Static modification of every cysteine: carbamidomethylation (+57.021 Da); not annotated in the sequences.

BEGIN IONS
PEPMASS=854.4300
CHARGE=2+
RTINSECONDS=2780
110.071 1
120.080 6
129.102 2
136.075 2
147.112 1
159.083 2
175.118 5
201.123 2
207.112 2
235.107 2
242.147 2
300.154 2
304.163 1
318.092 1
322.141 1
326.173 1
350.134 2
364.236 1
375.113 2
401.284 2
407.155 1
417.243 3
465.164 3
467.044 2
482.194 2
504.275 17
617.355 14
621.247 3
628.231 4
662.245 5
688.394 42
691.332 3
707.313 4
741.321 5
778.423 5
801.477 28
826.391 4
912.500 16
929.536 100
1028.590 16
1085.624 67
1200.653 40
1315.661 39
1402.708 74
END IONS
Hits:
  ASFSDDGVQLALSLER (confident, 99%)
PTMs: none
Formula: C73H118N20O27
Monoisotopic mass: 1706.8475 Da
Mass error: -1.2 ppm
Intensity explained: 76%
Backbone bonds with an ion: 11 of 15
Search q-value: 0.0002
Annotated peaks: 929.536 is y8+ | 1402.708 is y13+ | 1085.624 is y10+ | 688.394 is y6+ | 1200.653 is y11+ | 801.477 is y7+ | 504.275 is y4+ | 617.355 is y5+ | 120.080 is imm(F) | 175.118 is y1+ | 417.243 is y3+ | 207.112 is internal SF-CO | 235.107 is internal SF | 350.134 is internal FSD | 375.113 is internal SDDG | 201.123 is internal LS | 242.147 is internal QL | 304.163 is y2+ | 318.092 is internal SDD

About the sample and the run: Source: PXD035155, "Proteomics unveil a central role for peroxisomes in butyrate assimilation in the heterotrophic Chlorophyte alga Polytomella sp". Organism: Polytomella sp. SAG 198.80. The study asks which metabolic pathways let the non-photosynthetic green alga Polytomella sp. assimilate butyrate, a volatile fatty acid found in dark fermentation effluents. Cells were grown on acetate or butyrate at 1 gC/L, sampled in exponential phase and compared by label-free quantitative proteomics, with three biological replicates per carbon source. Recorded for this sample: strain: SAG 198.80; material: cells; medium: HAP medium with acetate (1 gC/L); time: exponential growth phase. enzyme=trypsin. Instrument used: Q Exactive HF.